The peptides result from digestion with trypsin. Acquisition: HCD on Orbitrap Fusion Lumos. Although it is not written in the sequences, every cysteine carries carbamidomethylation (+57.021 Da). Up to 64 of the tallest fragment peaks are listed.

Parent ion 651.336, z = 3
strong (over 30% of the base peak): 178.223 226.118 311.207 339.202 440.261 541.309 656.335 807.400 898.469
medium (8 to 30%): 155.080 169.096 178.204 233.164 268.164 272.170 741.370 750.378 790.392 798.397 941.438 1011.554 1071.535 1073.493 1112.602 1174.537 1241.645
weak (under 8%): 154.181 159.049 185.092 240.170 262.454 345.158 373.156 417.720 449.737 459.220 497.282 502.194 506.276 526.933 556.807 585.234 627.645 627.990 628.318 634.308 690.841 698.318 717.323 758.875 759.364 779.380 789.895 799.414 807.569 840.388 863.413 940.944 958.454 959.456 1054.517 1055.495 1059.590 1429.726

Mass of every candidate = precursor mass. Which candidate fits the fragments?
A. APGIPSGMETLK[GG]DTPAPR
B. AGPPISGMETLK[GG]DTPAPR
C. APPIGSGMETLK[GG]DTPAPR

APGIPSGMETLK[GG]DTPAPR (A). Number of matched b and y ions: 19 for A, 17 for B and 17 for C.

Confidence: secure
Fragment assignments: 807.400 y14++ | 311.207 a4+ | 656.335 y6+ | 541.309 y5+ | 226.118 b3+ | 440.261 y4+ | 898.469 y7+ | 339.202 b4+ | 1112.602 y9+ | 1241.645 y10+ | 268.164 internal PGI | 798.397 y14-H2O++ | 155.080 internal PG | 272.170 y2+ | 1011.554 y8+ | 169.096 b2+ | 941.438 b10+ | 502.194 internal PSGME | 373.156 internal PSGM | 758.875 y13++ | 449.737 y7++ | 1054.517 b11+ | 840.388 b9+ | 497.282 y8-H2O++ | 459.220 internal K[GG]DT | 506.276 y8++ | 556.807 y9++ | 185.092 internal PS